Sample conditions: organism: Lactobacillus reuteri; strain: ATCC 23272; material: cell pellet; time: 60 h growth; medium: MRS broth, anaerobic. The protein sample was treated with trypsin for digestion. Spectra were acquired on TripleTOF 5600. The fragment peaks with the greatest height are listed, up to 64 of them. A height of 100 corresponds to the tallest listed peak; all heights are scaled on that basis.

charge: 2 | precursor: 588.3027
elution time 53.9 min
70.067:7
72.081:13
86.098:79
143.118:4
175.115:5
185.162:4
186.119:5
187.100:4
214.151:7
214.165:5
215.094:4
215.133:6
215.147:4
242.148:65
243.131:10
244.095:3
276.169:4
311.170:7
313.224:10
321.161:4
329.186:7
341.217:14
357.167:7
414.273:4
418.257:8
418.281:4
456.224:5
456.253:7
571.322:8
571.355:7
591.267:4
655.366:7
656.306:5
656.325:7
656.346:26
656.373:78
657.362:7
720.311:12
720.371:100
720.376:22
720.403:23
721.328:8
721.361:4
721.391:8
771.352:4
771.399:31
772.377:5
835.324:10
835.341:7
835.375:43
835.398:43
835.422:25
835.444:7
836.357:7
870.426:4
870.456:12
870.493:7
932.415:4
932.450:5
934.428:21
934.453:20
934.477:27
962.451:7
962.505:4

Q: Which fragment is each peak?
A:
m/z 175.115: y(1)
m/z 276.169: y(2)
m/z 720.371: y(6)
m/z 835.398: y(7)
m/z 934.477: y(8)
m/z 242.148: b(3)
m/z 341.217: b(4)
m/z 456.253: b(5)
m/z 656.373: y(6)-64
m/z 771.399: y(7)-64
m/z 870.456: y(8)-64
m/z 214.151: a(3)
m/z 313.224: a(4)
m/z 70.067: immonium P
m/z 72.081: immonium V
m/z 86.098: immonium L/I

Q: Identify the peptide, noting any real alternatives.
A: {"AGIVDPTM(ox)VTR": "very high"}

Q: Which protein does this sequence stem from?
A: Chaperonin GroEL (groEL, A5VIE9, Limosilactobacillus reuteri), residues 488 to 498.

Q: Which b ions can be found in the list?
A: b3, b4 and b5.

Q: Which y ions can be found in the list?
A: y1, y2, y6, y7 and y8.